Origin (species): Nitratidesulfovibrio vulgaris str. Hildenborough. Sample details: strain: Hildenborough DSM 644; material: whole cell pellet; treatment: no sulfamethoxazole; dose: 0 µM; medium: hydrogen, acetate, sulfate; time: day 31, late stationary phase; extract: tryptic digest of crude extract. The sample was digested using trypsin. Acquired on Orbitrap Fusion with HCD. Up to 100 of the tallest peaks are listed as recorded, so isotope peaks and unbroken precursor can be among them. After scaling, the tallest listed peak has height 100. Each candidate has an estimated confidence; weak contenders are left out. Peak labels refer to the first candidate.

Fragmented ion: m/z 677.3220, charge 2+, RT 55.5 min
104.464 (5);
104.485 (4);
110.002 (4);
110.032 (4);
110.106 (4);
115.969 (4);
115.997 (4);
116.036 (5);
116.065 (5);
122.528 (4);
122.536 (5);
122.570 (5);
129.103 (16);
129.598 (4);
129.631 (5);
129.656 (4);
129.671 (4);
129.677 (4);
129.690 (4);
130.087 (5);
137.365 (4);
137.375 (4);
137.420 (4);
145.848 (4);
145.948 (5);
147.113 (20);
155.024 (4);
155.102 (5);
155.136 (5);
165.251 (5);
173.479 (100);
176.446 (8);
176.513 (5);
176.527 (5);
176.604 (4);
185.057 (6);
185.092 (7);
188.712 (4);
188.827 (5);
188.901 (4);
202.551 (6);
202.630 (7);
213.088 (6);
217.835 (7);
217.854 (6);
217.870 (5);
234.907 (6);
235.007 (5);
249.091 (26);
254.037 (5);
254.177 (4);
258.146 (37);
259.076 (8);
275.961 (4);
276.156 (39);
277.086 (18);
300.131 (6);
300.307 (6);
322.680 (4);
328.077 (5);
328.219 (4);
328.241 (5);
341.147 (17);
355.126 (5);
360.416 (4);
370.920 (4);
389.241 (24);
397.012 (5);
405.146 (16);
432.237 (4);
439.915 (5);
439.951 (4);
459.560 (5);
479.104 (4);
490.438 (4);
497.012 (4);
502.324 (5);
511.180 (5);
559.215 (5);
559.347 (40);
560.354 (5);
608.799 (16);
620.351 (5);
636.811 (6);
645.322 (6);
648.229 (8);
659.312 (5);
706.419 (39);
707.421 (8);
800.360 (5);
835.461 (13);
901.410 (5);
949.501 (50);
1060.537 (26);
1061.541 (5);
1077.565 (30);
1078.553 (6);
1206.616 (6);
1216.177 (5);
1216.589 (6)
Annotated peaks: 147.113 y1 +K, 276.156 y2 +E, 389.241 y3 +I, 502.324 y4 +L, 559.347 y5 +G, 706.419 y6 +F, 835.461 y7 +E, 949.501 y8 +N, 1077.565 y9 +Q, 277.086 b2 +M[Oxidation]E, 405.146 b3 +Q, 648.229 b5 +NE, 129.103 y1-H2O, 130.087 y1-NH3, 258.146 y2-H2O, 1060.537 y9-NH3, 213.088 b2-CH4SO, 259.076 b2-H2O, 341.147 b3-CH4SO, 901.410 b8-CH4SO, 249.091 a2, 645.322 prec-CH4SO++, 560.354 y5 13C, 707.421 y6 13C, 1061.541 y9-NH3 13C
Leading candidate: M[Oxidation]EQNEFGLIEK, confident
Mods: oxidation on M1
Elemental formula: C58H92N14O21S
Protein: Small ribosomal subunit protein uS5 (rpsE, Q72CG3)
Protein positions: 1-11